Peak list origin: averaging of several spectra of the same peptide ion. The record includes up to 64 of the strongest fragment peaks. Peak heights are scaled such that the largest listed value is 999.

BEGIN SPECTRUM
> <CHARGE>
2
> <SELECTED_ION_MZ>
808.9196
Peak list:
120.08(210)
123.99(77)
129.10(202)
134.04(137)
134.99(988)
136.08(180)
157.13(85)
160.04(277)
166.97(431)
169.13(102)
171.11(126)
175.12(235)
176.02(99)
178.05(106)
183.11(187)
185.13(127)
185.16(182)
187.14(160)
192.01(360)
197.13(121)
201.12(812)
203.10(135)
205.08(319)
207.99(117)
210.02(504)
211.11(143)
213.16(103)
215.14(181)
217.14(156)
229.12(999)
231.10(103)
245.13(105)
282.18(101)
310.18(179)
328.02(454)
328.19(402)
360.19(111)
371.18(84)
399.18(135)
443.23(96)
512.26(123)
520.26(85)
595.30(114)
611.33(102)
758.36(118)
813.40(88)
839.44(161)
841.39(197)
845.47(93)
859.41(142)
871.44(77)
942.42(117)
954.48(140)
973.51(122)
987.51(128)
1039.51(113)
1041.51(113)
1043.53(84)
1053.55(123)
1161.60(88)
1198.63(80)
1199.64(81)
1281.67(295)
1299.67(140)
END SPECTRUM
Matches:
#1 EVVIGFGHPVYTIAD (firm, 99%)
Modified residues: none
Molecular formula: C76H113N17O22
Theoretical neutral mass: 1615.8246 Da
Intensity explained: 35%
Bonds covered: 7 of 14
Source protein: 2-methylcitrate synthase (prpC, P31660)
Position in protein: 267-281
Organism: Escherichia coli
Ion assignments:
  120.08 imm(F)
  134.04 y1
  136.08 imm(Y)
  201.12 a2
  205.08 y2
  211.11 b2-18
  229.12 b2
  310.18 b3-18
  328.19 b3
  360.19 internal PVY
  399.18 internal GFGH
  839.44 b8
  1198.63 b11
  1199.64 b11+i
  1281.67 b12-18
  1299.67 b12

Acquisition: The sample was obtained from Escherichia coli. MS/MS fragmentation: HCD.